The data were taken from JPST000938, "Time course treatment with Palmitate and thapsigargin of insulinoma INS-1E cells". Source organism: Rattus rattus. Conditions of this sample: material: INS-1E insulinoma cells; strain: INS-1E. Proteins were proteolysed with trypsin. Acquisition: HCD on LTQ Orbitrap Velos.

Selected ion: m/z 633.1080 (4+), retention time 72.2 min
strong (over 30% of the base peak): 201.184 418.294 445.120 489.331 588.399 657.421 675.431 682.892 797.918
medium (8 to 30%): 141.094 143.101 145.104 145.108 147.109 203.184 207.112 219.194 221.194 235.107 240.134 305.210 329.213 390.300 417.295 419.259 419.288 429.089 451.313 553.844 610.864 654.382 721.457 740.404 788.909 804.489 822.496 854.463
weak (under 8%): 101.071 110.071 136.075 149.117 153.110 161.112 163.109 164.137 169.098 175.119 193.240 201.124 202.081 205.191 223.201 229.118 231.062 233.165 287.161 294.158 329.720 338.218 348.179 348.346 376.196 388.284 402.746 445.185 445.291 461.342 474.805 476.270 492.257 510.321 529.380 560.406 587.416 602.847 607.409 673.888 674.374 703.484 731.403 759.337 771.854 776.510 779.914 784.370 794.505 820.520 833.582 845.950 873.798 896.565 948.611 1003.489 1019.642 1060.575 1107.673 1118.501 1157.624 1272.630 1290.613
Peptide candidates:
  (+304.21)-IAVSFLDDGSNSADLIRK(+304.21) [secure, 99%]
Intensity explained: 59% | Bonds covered: 16 of 17 | Stretches of unproven order: none
Peak annotations:
201.124: int LD-CO
202.081: int SN
207.112: int SF-CO
229.118: int LD
231.062: int DD
235.107: int SF
305.210: cleaved tag
390.300: a1
417.295: y4++
418.294: b1
451.313: y1
461.342: a2
474.805: y5++
489.331: b2
510.321: y6++
553.844: y7++
560.406: a3
588.399: b3
607.409: y2
610.864: y8++
654.382: y9++
657.421: b4-H2O
673.888: y10-H2O++
674.374: y10-NH3++
675.431: b4
682.892: y10++
703.484: y3-NH3
731.403: y11-H2O++
740.404: y11++
788.909: y12-H2O++
794.505: a5
797.918: y12++
804.489: b5-H2O
822.496: b5
833.582: y4
845.950: y13-NH3++
854.463: y13++
948.611: y5
1019.642: y6